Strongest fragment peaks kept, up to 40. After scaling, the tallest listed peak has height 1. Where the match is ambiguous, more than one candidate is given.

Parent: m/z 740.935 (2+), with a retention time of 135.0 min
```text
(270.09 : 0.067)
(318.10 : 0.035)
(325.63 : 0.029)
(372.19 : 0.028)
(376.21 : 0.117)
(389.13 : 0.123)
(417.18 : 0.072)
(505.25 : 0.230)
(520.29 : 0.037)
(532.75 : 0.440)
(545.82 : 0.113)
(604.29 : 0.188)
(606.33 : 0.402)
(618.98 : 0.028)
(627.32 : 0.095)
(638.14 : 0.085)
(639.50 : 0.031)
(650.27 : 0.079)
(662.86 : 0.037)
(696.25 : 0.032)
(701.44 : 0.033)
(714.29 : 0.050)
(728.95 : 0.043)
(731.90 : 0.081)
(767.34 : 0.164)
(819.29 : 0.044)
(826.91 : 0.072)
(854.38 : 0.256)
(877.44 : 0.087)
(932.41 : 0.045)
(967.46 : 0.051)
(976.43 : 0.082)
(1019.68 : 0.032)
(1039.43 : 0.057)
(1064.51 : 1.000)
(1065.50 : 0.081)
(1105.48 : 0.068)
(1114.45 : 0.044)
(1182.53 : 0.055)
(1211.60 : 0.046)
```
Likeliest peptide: VGIFPISYVEK(tmt), almost certain
Modifications: a TMT 6/10/11-plex tag on K11
Monoisotopic mass: 1479.8540 Da
Bond coverage: 9 of 10
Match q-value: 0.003
Protein match: Sorbin and SH3 domain-containing protein 2 (SORBS2, O94875)
Residues: 909-919
Peaks accounted for:
| m/z | ion |
|---|---|
| 376.21 | y1 +K(tmt) |
| 505.25 | y2 +E |
| 604.29 | y3 +V |
| 767.34 | y4 +Y |
| 854.38 | y5 +S |
| 967.46 | y6 +I |
| 1064.51 | y7 +P |
| 532.75 | y7++ |
| 1211.60 | y8 +F |
| 606.33 | y8++ |
| 662.86 | y9++ +I |
| 270.09 | b3 +VGI |
| 417.18 | b4 +F |
| 627.32 | b6 +PI |
| 714.29 | b7 +S |
| 877.44 | b8 +Y |
| 976.43 | b9 +V |
| 1105.48 | b10 +E |
| 696.25 | b7-H2O |
| 389.13 | a4 |
| 731.90 | p-H2O++ |
| 1065.50 | y7 isotope |

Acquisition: Taxon: Homo sapiens. Peptides were produced with trypsin as the protease. Mass spectrometer Orbitrap Fusion, fragmentation CID. Expect fragment mass errors of up to 0.5 m/z.